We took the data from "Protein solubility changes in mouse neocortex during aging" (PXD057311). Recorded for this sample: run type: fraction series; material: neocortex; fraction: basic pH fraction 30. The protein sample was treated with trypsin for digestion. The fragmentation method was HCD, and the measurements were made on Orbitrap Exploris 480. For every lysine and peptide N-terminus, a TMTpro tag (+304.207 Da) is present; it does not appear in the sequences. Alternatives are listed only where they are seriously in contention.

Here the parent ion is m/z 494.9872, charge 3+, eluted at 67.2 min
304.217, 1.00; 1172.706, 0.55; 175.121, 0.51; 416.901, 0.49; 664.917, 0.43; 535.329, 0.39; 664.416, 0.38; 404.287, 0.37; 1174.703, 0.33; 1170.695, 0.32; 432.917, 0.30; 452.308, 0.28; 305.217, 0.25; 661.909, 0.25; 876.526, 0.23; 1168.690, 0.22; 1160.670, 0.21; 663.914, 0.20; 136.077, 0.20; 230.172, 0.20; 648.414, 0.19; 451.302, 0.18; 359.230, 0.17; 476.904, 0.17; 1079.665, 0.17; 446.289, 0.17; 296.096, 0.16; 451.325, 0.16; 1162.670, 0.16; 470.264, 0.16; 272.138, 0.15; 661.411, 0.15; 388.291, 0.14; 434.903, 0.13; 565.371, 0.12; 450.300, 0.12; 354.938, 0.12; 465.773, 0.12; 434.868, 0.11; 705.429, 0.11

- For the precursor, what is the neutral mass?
  1481.940 Da, obtained as 3 × (m/z − 1.00728).

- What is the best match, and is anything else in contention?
    VMIIDKR	99%

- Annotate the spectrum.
  y1+ = 175.121; y2++ = 304.217; intact tag = 305.217; b1+ = 404.287; b2+ = 535.329; b3+ = 648.414; y3-NH3+ = 705.429; b5+ = 876.526; y6+ = 1079.665

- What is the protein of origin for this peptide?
  N-acetylglucosaminyl-phosphatidylinositol de-N-acetylase (Pigl, Q5SX19), residues 106 to 112.

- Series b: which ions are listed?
  b1, b2, b3 and b5.

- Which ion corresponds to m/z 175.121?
  m/z 175.121: y1+, the last residue (R), charge 1+.

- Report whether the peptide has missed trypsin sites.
  The chain stayed uncut after K6, which makes 1.